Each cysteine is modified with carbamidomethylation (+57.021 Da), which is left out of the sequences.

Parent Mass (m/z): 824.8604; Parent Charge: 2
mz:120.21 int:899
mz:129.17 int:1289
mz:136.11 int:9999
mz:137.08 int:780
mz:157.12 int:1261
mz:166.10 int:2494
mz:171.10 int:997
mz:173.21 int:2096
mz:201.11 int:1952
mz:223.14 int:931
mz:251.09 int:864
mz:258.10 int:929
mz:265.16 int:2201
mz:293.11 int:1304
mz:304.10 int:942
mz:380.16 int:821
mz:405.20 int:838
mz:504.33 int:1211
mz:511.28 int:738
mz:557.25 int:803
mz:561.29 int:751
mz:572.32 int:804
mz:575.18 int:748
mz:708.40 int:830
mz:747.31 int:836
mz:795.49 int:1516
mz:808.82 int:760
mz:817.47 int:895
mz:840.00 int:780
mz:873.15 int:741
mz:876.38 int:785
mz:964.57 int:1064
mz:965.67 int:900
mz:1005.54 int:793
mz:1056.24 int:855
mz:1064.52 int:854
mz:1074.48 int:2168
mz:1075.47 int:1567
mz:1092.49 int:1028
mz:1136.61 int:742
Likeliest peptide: TVGM(+15.99)VAGDEESYEVF [confident, 99%]
Molecular formula: C71H105N15O28S; Mass error: +5.4 ppm; Intensity explained: 61%; Species: Homo sapiens; Measured neutral mass: 1647.706 Da
Peak labels: 136.11 immonium Y, 166.10 y1, 265.16 y2, 1074.48 y9, 173.21 a2, 201.11 b2, 1075.47 y9 iso1, 504.33 b5, 1092.49 b11, 258.10 b3, 120.21 immonium F, 1064.52 a11, 405.20 b4, 747.31 b8, 557.25 y4 or b6-H2O, 1005.54 b10, 876.38 b9, 575.18 b6

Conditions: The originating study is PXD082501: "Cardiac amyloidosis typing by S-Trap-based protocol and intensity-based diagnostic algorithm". The origin of the sample is Homo sapiens. The sample: material: endomyocardial biopsy, amyloid-rich microdissected area; clinical group: cardiac amyloidosis; extract: S-Trap tryptic digest. Proteins were proteolysed with trypsin. Data were collected with HCD fragmentation on Orbitrap Fusion. Expect fragment mass errors of up to 0.5 m/z.